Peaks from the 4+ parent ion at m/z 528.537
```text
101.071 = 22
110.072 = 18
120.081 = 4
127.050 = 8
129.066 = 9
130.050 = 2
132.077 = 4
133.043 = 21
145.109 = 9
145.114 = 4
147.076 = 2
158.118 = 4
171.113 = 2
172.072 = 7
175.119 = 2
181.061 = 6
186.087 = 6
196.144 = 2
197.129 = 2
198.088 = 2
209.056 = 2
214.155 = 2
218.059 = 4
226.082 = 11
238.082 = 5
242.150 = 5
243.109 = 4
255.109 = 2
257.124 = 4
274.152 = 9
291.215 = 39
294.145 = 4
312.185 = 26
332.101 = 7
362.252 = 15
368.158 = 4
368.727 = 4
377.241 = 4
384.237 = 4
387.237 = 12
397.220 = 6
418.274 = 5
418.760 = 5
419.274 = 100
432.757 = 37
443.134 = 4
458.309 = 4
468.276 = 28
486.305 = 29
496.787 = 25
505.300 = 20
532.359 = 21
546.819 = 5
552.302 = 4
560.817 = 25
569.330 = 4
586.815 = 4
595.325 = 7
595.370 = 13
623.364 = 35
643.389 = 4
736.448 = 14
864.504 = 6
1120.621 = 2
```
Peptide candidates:
1. (itraq4)-EIVHIQAGQC(cam)GNQIGAK(itraq4)	50%
2. (itraq4)-EIVHLQAGQC(cam)GNQIGAK(itraq4)	50%
Precursor neutral mass: 2110.119 Da
Fragment annotation (best match):
Imm-Q: 101.071
Imm-H: 110.072
internal AG: 129.066
Imm-C(cam): 133.043
intact tag: 145.109
internal IG: 171.113
internal GN: 172.072
internal GQ: 186.087
internal IQ-28: 214.155
internal C(cam)G: 218.059
internal IQ: 242.150
internal NQ: 243.109
internal QAG: 257.124
b1: 274.152
y1: 291.215
b4^2+: 312.185
internal C(cam)GN: 332.101
y2: 362.252
b5^2+: 368.727
b2: 387.237
y3: 419.274
b6^2+: 432.757
a3: 458.309
b7^2+: 468.276
b3: 486.305
b8^2+: 496.787
y4: 532.359
b9-17^2+: 552.302
b9^2+: 560.817
a4: 595.370
b4: 623.364
y5-17: 643.389
b5: 736.448
b6: 864.504
b9: 1120.621

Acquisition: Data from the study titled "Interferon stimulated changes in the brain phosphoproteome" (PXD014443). The sample under study is from Mus musculus. The sample: material: primary astrocytes; extract: singly phosphorylated peptides; fraction: 2. Peptides were generated by digestion with trypsin. The spectra were recorded on Q Exactive.